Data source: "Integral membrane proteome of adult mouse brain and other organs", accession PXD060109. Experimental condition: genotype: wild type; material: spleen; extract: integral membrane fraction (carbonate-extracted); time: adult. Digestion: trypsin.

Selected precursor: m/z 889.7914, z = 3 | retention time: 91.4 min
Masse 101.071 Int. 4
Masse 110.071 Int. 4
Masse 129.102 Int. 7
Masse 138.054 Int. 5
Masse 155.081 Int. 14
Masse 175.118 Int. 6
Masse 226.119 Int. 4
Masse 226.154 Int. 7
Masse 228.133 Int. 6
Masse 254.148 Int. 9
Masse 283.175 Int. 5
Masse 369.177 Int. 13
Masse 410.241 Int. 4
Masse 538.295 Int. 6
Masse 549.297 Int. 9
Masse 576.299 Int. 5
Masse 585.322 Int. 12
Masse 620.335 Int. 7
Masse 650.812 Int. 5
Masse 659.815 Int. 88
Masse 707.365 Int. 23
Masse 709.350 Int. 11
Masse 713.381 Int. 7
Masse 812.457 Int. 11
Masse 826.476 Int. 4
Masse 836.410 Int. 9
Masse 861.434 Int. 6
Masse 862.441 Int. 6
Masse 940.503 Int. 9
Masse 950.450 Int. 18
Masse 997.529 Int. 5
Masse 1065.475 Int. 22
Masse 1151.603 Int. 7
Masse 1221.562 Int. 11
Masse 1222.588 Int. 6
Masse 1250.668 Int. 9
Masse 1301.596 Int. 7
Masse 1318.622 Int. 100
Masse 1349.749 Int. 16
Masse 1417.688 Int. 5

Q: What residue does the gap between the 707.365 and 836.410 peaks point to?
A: Observed 129.045, residue mass 129.043, matched to glutamate (E).

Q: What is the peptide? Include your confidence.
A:
#1 DKELVQVQGPGVVPGVDNESASSSIR 0.99

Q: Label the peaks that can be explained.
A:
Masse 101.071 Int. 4 immonium Q
Masse 110.071 Int. 4 unknown
Masse 129.102 Int. 7 unknown
Masse 138.054 Int. 5 unknown
Masse 155.081 Int. 14 internal GP
Masse 175.118 Int. 6 y1
Masse 226.119 Int. 4 b2-H2O
Masse 226.154 Int. 7 unknown
Masse 228.133 Int. 6 internal VQ
Masse 254.148 Int. 9 internal PGV
Masse 283.175 Int. 5 unknown
Masse 369.177 Int. 13 internal PGVD
Masse 410.241 Int. 4 unknown
Masse 538.295 Int. 6 unknown
Masse 549.297 Int. 9 y5
Masse 576.299 Int. 5 b11²⁺
Masse 585.322 Int. 12 b5
Masse 620.335 Int. 7 y6
Masse 650.812 Int. 5 y13-H2O²⁺
Masse 659.815 Int. 88 y13²⁺
Masse 707.365 Int. 23 y7
Masse 709.350 Int. 11 y14²⁺
Masse 713.381 Int. 7 b6
Masse 812.457 Int. 11 b7
Masse 826.476 Int. 4 unknown
Masse 836.410 Int. 9 y8
Masse 861.434 Int. 6 unknown
Masse 862.441 Int. 6 unknown
Masse 940.503 Int. 9 b8
Masse 950.450 Int. 18 y9
Masse 997.529 Int. 5 b9
Masse 1065.475 Int. 22 y10
Masse 1151.603 Int. 7 b11
Masse 1221.562 Int. 11 y12
Masse 1222.588 Int. 6 unknown
Masse 1250.668 Int. 9 b12
Masse 1301.596 Int. 7 y13-NH3
Masse 1318.622 Int. 100 y13
Masse 1349.749 Int. 16 b13
Masse 1417.688 Int. 5 y14